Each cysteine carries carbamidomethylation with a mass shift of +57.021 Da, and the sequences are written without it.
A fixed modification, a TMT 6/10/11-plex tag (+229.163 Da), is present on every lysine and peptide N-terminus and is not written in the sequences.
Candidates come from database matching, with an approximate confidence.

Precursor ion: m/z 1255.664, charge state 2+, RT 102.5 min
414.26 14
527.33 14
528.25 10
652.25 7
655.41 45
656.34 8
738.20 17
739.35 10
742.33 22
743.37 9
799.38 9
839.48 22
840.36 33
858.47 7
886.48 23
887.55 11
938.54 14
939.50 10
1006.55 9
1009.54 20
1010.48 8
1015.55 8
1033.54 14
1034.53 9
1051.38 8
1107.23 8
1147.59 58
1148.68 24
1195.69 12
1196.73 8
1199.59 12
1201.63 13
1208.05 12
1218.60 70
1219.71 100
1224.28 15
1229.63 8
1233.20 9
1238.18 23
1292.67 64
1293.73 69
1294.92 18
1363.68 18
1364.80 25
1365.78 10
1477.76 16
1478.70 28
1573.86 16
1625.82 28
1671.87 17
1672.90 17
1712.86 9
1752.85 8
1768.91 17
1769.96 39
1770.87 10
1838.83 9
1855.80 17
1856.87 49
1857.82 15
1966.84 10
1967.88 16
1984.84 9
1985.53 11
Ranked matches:
1. AILQSGSFNAPWAVTSLYEAR	confident
Formula: C112[13C]4H177N28[15N]O33 | Explained intensity: 51% | Cleavages seen: 14 of 20 | From protein: Cholinesterase (BCHE, P06276) | Protein's organism: Homo sapiens | Observed mass: 2509.313 Da | Residues the ladder does not order: A1-I2, S16-R21
Fragment annotation:
738.20  y6
839.48  y7
938.54  y8
1009.54  y9
1195.69  y10
1292.67  y11
1363.68  y12
1477.76  y13
1768.91  y16
1855.80  y17
414.26  b2
527.33  b3
655.41  b4
742.33  b5
799.38  b6
886.48  b7
1033.54  b8
1147.59  b9
1218.60  b10
1671.87  b14
1838.83  y17-NH3
1966.84  y18-NH3
1015.55  b8-H2O
1201.63  b10-NH3
858.47  a7
656.34  b4 isotope
743.37  b5 isotope
887.55  b7 isotope
939.50  y8 isotope
1010.48  y9 isotope
1034.53  b8 isotope
1148.68  b9 isotope
1196.73  y10 isotope
1672.90  b14 isotope

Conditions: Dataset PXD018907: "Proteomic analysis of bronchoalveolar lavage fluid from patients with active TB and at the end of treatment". Source species: Homo sapiens. Recorded for this sample: material: bronchoalveolar lavage fluid supernatant; mixed groups: active TB pretreatment and end of treatment in one TMT set; extract: albumin and IgG depleted, C18 StageTip fractionated peptides; fraction: fraction 9. For digestion, trypsin was used. Precursors were fragmented using CID; instrument: Orbitrap Fusion Lumos. Fragment masses are of low resolution, good to about 0.5 m/z.